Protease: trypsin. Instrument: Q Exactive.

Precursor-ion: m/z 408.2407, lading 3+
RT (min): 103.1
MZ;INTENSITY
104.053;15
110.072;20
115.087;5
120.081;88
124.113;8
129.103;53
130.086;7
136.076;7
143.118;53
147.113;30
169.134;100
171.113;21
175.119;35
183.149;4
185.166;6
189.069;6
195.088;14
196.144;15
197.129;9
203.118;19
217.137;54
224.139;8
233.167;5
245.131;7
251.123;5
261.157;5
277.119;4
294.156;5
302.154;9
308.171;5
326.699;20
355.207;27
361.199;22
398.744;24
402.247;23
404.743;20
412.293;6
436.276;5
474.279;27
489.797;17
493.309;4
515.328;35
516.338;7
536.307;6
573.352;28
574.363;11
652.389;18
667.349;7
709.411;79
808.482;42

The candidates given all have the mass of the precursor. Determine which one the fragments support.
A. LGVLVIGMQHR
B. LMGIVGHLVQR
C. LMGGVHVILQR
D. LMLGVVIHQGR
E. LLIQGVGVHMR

B = LMGIVGHLVQR. Ion matches (b and y): 2 for A, 12 for B, 4 for C, 7 for D and 1 for E.

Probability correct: 99%
Annotated peaks: 175.119 y1; 402.247 y3; 515.328 y4; 652.389 y5; 326.699 y5²⁺; 709.411 y6; 355.207 y6²⁺; 808.482 y7; 404.743 y7²⁺; 489.797 y9²⁺; 245.131 b2; 302.154 b3; 217.137 a2; 143.118 int(GI-CO); 171.113 int(GI); 189.069 int(MG); 195.088 int(GH); 294.156 int(VGH); 308.171 int(GHL); 104.053 M immonium; 110.072 H immonium